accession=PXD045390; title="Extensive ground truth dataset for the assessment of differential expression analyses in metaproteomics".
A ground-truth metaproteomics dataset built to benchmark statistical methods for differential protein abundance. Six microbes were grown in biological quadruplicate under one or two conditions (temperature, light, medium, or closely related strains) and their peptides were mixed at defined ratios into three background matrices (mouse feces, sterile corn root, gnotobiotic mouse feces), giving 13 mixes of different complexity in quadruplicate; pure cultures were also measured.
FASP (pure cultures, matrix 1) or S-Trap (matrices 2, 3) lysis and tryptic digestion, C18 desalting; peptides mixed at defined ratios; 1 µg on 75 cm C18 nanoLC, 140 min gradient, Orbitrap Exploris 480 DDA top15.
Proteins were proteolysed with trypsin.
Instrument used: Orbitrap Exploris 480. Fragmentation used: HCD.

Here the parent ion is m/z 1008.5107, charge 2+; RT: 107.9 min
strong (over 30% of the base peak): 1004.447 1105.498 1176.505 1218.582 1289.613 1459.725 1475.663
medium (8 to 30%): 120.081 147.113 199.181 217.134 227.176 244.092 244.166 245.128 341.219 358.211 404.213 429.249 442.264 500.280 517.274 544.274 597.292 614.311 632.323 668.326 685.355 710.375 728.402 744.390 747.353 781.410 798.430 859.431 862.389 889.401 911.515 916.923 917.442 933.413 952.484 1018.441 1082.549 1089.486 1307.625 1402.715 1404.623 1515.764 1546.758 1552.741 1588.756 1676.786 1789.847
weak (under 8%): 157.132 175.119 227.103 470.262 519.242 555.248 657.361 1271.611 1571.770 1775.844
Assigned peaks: 147.113 = y1 +K, 404.213 = y4 +DAA, 519.242 = y5 +D, 632.323 = y6 +L, 747.353 = y7 +D, 862.389 = y8 +D, 933.413 = y9 +A, 1004.447 = y10 +A, 1105.498 = y11 +T, 1218.582 = y12 +I, 1289.613 = y13 +A, 1402.715 = y14 +L, 1459.725 = y15 +G, 1546.758 = y16 +S, 1789.847 = y18 +NE, 227.176 = b2 +IL, 341.219 = b3 +N, 470.262 = b4 +E, 614.311 = b6 +SG, 798.430 = b8 +LA, 911.515 = b9 +I, 1271.611 = y13-H2O, 597.292 = b6-NH3, 710.375 = b7-NH3, 781.410 = b8-NH3, 199.181 = a2, 442.264 = a4, 244.092 = int NE
Rank 1: ILNESGLAITAADDLDDAAK (0.99)
Modifications: none; Molecular formula: C85H142N22O34; Calculated monoisotopic mass: 2015.0059 Da; Precursor mass error: +0.5 ppm; Backbone bonds with an ion: 16 of 19; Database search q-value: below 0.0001; Order not shown by the fragments: D17-A19
Likely interfering peptide: IAPFIADLSAENEEGAVDR (2+, m/z 1009.01): 175.119 = y1, 429.249 = b4, 517.274 = y5, 728.402 = b7, 889.401 = y8, 1018.441 = y9, 1089.486 = y10, 1176.505 = y11, 1404.623 = y13, 1475.663 = y14